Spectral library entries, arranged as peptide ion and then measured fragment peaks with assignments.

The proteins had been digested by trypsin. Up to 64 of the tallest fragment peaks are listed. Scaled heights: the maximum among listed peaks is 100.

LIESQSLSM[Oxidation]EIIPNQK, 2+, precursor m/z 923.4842
103.123[7]
110.071[3]
120.080[5]
129.102[100] "y1-H2O"
136.076[3]
138.054[3]
147.109[8]
156.142[15]
171.120[5]
174.160[64]
181.077[2]
183.135[2]
199.172[25]
204.087[3]
216.107[5]
227.175[11] "b2"
230.114[3]
242.167[7]
258.143[4] "y2-NH3"
275.172[5] "y2"
312.166[4]
327.173[7]
340.161[9] "internal PNQ"
356.219[5] "b3"
389.214[5] "y3"
469.240[10] "y4-NH3"
481.207[3]
486.268[98] "y4"
509.235[2]
527.247[3]
529.297[5]
599.353[16] "y5"
613.311[3]
640.327[4] "b6-H2O"
658.339[5] "b6"
702.387[5]
817.419[4]
832.406[3]
864.430[4]
900.451[4]
905.459[6]
988.506[5] "y8"
1011.551[6] "y9-CH4SO"
1075.546[14] "y9"
1103.566[4]
1116.525[4] "b10-H2O"
1134.540[7] "b10"
1188.639[5] "y10"
1211.672[5] "y11-CH4SO"
1226.063[4]
1229.578[6]
1231.646[4]
1275.661[8] "y11"
1484.861[12]
1490.762[4] "y13"
1702.848[6]
1719.813[5]
1755.852[5]
1773.883[8]
1826.918[7]
Match confidence: 99%

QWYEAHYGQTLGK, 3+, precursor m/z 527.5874
102.053[7]
110.071[62] "imm. H"
125.071[3]
129.096[45]
132.081[14]
136.076[100] "imm. Y"
139.051[3]
147.112[23] "y1"
156.077[6]
159.096[16]
170.060[6]
181.108[5] "internal AH-CO"
187.100[21]
204.134[48] "y2"
209.103[15] "internal AH"
225.102[3]
248.161[3]
253.097[5]
259.147[39]
265.117[10] "internal YE-CO"
270.124[60]
280.108[9]
287.151[10] "a2"
293.114[12] "internal YE"
297.132[18] "b2-H2O"
301.128[4] "internal HY"
317.219[14] "y3"
320.134[5] "internal EAH-H2O"
338.146[7] "internal EAH"
364.148[3] "internal YEA"
371.244[14]
372.165[3] "internal AHY"
418.266[8] "y4"
430.237[4]
457.179[6]
460.195[6] "b3-H2O"
473.215[8]
501.211[8] "internal YEAH"
531.290[11]
565.386[11]
589.239[16] "b4-H2O"
603.348[41] "y6"
624.273[7]
660.276[27] "b5-H2O"
766.410[63] "y7"
769.332[8]
769.340[12]
797.337[29] "b6-H2O"
849.348[5]
868.422[8]
903.462[13]
903.471[36] "y8"
950.397[7]
955.461[15]
974.504[11] "y9"
974.510[28]
1017.428[11] "b8-H2O"
1085.538[26] "y10-H2O"
1103.553[23] "y10"
1145.483[18] "b9-H2O"
1202.524[10]
1228.526[20]
1266.607[50] "y11"
1562.733[33]
Match confidence: 99%

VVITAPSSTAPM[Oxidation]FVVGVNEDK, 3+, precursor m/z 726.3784
110.071[9]
120.081[12] "imm. F"
129.101[26]
147.110[9] "y1"
171.144[42]
174.156[18]
175.114[13]
185.122[11]
197.130[8]
199.143[41] "b2"
215.135[7]
245.096[19]
254.129[11]
262.141[11] "y2"
268.166[9]
272.144[8]
353.218[13]
355.165[9]
373.172[7] "y3-H2O"
395.260[8] "b4-H2O"
408.187[8]
426.199[11]
444.209[8] "internal PSSTA"
466.305[10] "b5-H2O"
491.232[9] "internal PM[Oxidation]FV"
505.226[15] "y4"
528.256[12]
590.296[10]
604.297[7] "y5"
625.805[21] "y11++"
626.312[31] "y11++ 13C"
628.333[11]
657.360[14]
661.316[43] "y6"
691.328[7]
698.362[9]
728.407[30]
742.372[9] "y7-H2O"
755.385[26]
760.384[34] "y7"
783.307[10]
859.454[16] "y8"
868.466[7]
871.417[20]
919.438[7]
925.489[10]
939.542[11]
982.510[25]
1006.521[27] "y9"
1048.481[9]
1186.612[34] "y11-CH4SO"
1195.517[7]
1250.611[32] "y11"
1423.706[24]
1521.770[57]
1635.860[21]
1694.817[12]
1722.891[37]
1791.905[12]
1809.921[100]
1923.003[9]
1980.019[14]
2037.050[39]
2278.201[10]
Match confidence: 99%